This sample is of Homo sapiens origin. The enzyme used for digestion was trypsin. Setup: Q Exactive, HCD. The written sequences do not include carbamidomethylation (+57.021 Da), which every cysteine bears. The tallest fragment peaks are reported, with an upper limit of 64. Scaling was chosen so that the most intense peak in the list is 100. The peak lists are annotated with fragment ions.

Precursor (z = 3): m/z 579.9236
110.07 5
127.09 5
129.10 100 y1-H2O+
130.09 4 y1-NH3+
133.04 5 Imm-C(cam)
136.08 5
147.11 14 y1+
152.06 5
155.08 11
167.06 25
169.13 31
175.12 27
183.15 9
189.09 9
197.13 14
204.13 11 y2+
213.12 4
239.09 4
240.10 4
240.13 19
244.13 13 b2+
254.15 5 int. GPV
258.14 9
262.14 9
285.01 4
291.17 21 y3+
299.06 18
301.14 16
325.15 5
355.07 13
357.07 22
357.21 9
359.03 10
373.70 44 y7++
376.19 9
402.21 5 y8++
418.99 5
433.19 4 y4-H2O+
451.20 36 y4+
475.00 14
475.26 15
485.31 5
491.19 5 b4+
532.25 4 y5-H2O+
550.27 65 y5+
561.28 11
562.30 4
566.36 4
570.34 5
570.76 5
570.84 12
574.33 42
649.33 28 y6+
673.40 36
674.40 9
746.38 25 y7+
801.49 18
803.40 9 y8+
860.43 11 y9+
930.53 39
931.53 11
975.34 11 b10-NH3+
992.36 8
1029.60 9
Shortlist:
  KDSCQGDSGGPVVCSGK, probability 99%
Mods: only the fixed ones | Elemental formula: C67H112N22O28S2 | Mass error: +1.8 ppm | Cleavages seen: 11 of 16 | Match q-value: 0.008 | Species: Bos taurus | Observed mass: 1736.749 Da | Cleavage: one end was not made by the enzyme | Order not fixed by the main ion series: K1-D2, S3-C4, Q5-S8